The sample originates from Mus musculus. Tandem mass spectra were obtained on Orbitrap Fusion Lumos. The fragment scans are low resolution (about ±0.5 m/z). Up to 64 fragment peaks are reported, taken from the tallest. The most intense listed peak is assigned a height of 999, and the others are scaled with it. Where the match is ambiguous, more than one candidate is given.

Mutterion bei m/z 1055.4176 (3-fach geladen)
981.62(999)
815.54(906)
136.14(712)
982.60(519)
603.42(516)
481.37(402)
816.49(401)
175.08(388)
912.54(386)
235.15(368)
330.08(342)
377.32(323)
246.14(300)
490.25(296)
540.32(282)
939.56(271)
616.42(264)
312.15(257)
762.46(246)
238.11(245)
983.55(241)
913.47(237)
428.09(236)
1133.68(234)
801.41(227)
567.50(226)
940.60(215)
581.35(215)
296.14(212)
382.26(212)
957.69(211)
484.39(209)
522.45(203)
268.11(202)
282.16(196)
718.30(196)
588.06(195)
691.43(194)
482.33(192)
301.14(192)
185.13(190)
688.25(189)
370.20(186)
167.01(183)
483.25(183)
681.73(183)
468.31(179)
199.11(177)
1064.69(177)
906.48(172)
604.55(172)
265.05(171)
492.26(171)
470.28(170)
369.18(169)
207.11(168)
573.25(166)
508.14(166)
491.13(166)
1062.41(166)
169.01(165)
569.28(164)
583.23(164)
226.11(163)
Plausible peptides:
- DMPHPLAGSS[Phospho]SEEAVGGDST[Phospho]PS[Phospho]PDLLMAR - 25%
- DMPHPLAGSSS[Phospho]EEAVGGDST[Phospho]PS[Phospho]PDLLMAR - 20%
- DMPHPLAGSS[Phospho]SEEAVGGDS[Phospho]TPS[Phospho]PDLLMAR - 10%
- DMPHPLAGSSS[Phospho]EEAVGGDS[Phospho]TPS[Phospho]PDLLMAR - 10%
Too few site-determining ions to place the modification firmly.
Measured neutral mass: 3163.231 Da
Explained peaks (top candidate): 981.62 y9-98, 815.54 y7, 603.42 y5, 481.37 b4, 816.49 y7 isotope, 175.08 y1, 377.32 y3, 246.14 y2, 490.25 y4, 540.32 y9^2, 762.46 b7, 801.41 b8-18, 718.30 y6, 691.43 b6, 906.48 b9, 604.55 y5 isotope, 1062.41 b11-98 or y9-17